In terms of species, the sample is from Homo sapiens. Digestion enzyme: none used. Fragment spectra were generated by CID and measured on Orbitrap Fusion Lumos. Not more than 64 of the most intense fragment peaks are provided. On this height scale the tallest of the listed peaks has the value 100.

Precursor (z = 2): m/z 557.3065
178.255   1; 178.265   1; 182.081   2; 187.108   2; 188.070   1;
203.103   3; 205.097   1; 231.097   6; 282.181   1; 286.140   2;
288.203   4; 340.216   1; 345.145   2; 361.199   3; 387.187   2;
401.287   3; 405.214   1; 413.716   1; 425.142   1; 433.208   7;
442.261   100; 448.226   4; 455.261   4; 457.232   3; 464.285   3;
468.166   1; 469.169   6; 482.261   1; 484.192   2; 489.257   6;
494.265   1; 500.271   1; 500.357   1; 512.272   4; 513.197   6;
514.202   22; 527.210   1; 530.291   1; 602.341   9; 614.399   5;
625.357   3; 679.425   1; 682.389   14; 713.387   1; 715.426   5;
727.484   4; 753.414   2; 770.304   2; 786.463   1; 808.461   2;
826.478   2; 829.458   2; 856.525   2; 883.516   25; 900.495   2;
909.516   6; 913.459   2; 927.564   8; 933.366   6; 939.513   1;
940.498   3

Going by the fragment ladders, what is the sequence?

From precursor m/z 557.3065 and charge 2+, the neutral mass comes to 1112.598 Da.

The y series goes from the C-terminus, and its starting value is water plus a proton (19.018):
y1 205.097: +186.079 = W
y2 361.199: +156.102 = R
y3 489.257: +128.058 = Q
y4 602.341: +113.084 = L/I
y5 715.426: +113.085 = L/I
y6 786.463: +71.037 = A
y7 883.516: +97.053 = P
Gap between the last y ion and the whole peptide (MH+): 230.09 = a gap (could be E + T, or M + V, in either order)

Starting from a proton (1.007), the b series reads from the N-terminus:
b2 231.097: +230.090 = a gap (could be E + T, or M + V, in either order)
b(n) 512.272: +281.175 = an unassigned stretch
b(n) 625.357: +113.085 = L/I
b(n) 753.414: +128.057 = Q
b(n) 909.516: +156.102 = R
Beyond the last b ion, up to the whole peptide (MH+, less water): 186.08 = W

So far the sequence reads <gap 230.090>PALLQRW, with masses in place of the unread parts. Leu and Ile weigh the same, so both are written L.

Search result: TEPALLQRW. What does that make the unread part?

Gap 230.090 -> TE (230.090)
Total: 1112.598 Da calculated, 1112.598 Da from the precursor.

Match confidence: 0.99
Identified fragments: 442.261 is y7(2+), 883.516 is y7, 602.341 is y4, 489.257 is y3, 231.097 is b2, 909.516 is b8, 715.426 is y5, 512.272 is b5, 455.261 is b8(2+), 625.357 is b6, 361.199 is y2, 203.103 is a2, 753.414 is b7, 786.463 is y6, 205.097 is y1, 679.425 is internal-PALLQR, 282.181 is internal-PAL, 494.265 is b5-18
Likely co-fragmented peptide: SVAEINVLIR, 2+, precursor 557.33. Ions: 187.108 is b2, 288.203 is y2, 387.187 is b4, 401.287 is y3, 500.271 is b5, 500.357 is y4, 614.399 is y5, 713.387 is b7, 727.484 is y6, 856.525 is y7, 927.564 is y8